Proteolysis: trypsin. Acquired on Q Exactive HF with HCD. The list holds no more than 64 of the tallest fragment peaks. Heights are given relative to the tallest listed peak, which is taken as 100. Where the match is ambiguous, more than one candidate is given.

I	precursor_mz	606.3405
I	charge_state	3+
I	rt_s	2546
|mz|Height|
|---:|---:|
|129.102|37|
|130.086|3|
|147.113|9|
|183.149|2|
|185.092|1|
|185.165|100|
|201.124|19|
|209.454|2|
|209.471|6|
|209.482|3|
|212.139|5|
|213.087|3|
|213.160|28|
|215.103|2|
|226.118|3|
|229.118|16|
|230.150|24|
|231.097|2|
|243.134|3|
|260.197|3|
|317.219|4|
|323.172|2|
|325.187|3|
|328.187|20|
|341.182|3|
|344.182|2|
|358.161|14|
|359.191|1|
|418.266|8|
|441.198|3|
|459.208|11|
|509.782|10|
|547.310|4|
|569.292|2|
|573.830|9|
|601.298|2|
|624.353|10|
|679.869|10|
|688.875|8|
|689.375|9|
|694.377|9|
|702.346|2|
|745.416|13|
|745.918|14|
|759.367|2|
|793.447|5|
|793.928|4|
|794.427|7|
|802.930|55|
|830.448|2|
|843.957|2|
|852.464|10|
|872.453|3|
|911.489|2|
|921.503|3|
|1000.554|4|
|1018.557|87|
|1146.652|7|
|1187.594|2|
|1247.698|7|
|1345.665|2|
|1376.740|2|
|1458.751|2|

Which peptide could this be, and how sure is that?
- LVDLETKPQVFETGIK (99%)

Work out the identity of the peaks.
147.113 y1 +K; 260.197 y2 +I; 317.219 y3 +G; 418.266 y4 +T; 547.310 y5 +E; 694.377 y6 +F; 793.447 y7 +V; 921.503 y8 +Q; 1018.557 y9 +P; 509.782 y9++; 1146.652 y10 +K; 573.830 y10++; 1247.698 y11 +T; 624.353 y11++; 1376.740 y12 +E; 688.875 y12++; 745.416 y13++ +L; 802.930 y14++ +D; 852.464 y15++ +V; 213.160 b2 +LV; 328.187 b3 +D; 129.102 y1-H2O; 130.086 y1-NH3; 201.124 y4-NH3++; 1000.554 y9-H2O; 679.869 y12-H2O++; 793.928 y14-H2O++; 843.957 y15-NH3++; 185.165 a2; 212.139 int. TK-H2O; 213.087 int. ET-H2O; 215.103 int. VD; 226.118 int. PQ; 229.118 int. DL; 230.150 int. TK; 231.097 int. ET; 243.134 int. LE; 325.187 int. PQV; 341.182 int. ETK-H2O; 344.182 int. LET; 358.161 int. DLE; 359.191 int. ETK; 459.208 int. DLET; 601.298 int. PQVFE; 702.346 int. PQVFET; 689.375 y12++ 13C; 745.918 y13++ 13C; 794.427 y14-H2O++ 13C